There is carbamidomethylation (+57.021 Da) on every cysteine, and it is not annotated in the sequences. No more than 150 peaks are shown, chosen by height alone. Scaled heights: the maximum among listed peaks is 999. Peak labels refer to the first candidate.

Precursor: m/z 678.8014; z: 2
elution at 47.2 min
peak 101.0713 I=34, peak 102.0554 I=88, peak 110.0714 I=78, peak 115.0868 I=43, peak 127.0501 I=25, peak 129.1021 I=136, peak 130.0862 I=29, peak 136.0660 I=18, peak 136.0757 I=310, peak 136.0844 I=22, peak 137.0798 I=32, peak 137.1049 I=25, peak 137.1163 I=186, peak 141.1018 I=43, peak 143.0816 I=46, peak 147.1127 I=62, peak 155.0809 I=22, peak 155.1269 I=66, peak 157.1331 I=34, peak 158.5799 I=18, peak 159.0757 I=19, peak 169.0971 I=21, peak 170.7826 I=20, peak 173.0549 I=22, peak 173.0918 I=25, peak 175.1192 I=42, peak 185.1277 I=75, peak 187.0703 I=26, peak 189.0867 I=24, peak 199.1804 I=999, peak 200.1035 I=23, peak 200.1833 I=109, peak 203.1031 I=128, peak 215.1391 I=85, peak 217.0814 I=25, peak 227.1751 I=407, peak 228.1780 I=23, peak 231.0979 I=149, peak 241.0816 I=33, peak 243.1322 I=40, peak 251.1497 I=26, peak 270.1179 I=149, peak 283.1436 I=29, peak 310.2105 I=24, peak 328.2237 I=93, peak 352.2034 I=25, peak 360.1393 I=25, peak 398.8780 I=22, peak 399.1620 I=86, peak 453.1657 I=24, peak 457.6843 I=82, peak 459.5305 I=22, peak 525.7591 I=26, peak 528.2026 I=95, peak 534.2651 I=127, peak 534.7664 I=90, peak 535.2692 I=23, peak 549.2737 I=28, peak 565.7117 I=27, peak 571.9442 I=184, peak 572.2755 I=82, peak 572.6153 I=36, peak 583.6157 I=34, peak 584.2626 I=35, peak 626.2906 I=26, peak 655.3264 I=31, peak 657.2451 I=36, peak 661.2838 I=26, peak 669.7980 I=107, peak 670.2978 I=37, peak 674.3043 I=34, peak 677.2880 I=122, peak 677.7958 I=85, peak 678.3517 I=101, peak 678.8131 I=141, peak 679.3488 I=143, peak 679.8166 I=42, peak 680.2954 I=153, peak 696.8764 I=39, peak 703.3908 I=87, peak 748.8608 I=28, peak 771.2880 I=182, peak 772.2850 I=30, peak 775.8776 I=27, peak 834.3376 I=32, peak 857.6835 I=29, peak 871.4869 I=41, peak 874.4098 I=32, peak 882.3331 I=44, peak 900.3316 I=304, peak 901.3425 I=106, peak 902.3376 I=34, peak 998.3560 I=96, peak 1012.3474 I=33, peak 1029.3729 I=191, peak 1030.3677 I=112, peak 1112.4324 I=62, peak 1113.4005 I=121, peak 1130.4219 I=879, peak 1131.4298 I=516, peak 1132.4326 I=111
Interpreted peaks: {"270.1179": "y2 +HN", "399.1620": "y3 +E", "528.2026": "y4 +E", "657.2451": "y5 +E", "771.2880": "y6 +N", "900.3316": "y7 +E", "1029.3729": "y8 +E", "1130.4219": "y9 +T", "565.7117": "y9++", "227.1751": "b2 +LI", "328.2237": "b3 +T", "1012.3474": "y8-NH3", "1113.4005": "y9-NH3", "310.2105": "b3-H2O", "199.1804": "a2", "669.7980": "parent-H2O++", "203.1031": "int TE-CO", "215.1391": "int IT", "231.0979": "int TE", "360.1393": "int TEE", "102.0554": "E immonium", "110.0714": "H immonium", "200.1833": "a2 13C", "228.1780": "b2 13C", "670.2978": "parent-H2O++ 13C", "772.2850": "y6 13C", "901.3425": "y7 13C", "1030.3677": "y8 13C", "1131.4298": "y9 13C", "1132.4326": "y9 13C2"}
Proposed peptide: LITEENEEEHN
Estimated confidence: 99%
Modifications: none
Chemical formula: C55H85N15O25
Monoisotopic mass: 1355.5841 Da
Precursor mass error: +3.1 ppm
Explained intensity: 58%
Cleavages seen: 8 of 10
From protein: Nibrin (NBN, O60934)
Residues: 251-261
Species: Homo sapiens
Neutral mass: 1355.588 Da
Residues whose order the peaks leave open: H10-N11

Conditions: Species: Homo sapiens. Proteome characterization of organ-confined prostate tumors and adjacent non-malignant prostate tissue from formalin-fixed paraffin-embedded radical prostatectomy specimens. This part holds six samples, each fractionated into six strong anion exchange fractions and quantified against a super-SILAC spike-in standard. Conditions of this sample: material: prostate tissue, FFPE radical prostatectomy; extract: whole cell protein extract, FASP digest; method: super-SILAC spike-in, SAX fractionation, Q Exactive. MS/MS fragmentation: HCD.